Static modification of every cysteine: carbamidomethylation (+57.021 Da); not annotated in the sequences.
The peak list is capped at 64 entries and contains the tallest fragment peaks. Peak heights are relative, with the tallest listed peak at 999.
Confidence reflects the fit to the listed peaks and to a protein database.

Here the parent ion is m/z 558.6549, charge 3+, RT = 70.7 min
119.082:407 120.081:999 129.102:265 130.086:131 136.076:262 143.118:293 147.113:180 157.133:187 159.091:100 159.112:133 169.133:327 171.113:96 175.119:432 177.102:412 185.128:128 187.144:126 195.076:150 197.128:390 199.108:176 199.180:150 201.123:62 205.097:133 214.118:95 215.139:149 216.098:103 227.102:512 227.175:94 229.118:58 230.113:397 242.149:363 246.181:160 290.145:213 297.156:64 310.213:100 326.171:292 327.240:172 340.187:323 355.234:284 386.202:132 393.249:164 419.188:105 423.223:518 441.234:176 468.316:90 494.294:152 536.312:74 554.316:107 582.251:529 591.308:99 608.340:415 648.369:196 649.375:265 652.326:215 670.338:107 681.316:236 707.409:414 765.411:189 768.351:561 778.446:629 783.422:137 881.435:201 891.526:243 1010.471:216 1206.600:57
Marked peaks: {"y1": 147.113, "y2": 246.181, "y3": 393.249, "y3++": 197.128, "y4": 494.294, "y5": 608.340, "y6": 707.409, "y7": 778.446, "y8": 891.526, "b2": 230.113, "b6": 670.338, "b7": 783.422, "y1-H2O": 129.102, "y1-NH3": 130.086, "y5-NH3": 591.308, "b6-H2O": 652.326, "b7-H2O": 765.411, "internal PEL": 340.187, "internal AVNT": 386.202, "internal PELT": 441.234, "internal PELTL": 554.316, "imm F": 120.081}
Ranking:
1) TQPELTLLAVNTFVK	very strong, 99%
Formula: C77H128N18O23 | Monoisotopic mass: 1672.9400 Da | Mass error: +1.7 ppm | Cleavages seen: 10 of 14 | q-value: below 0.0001 | Species: Phaeodactylum tricornutum | Order taken from the database: T1-Q2, P3-T6

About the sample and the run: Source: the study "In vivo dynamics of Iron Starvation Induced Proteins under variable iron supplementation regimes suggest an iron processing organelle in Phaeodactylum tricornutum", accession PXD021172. This sample is of Phaeodactylum tricornutum origin. Sample details: material: cells. The protease used was trypsin. The instrument used was Q Exactive Plus.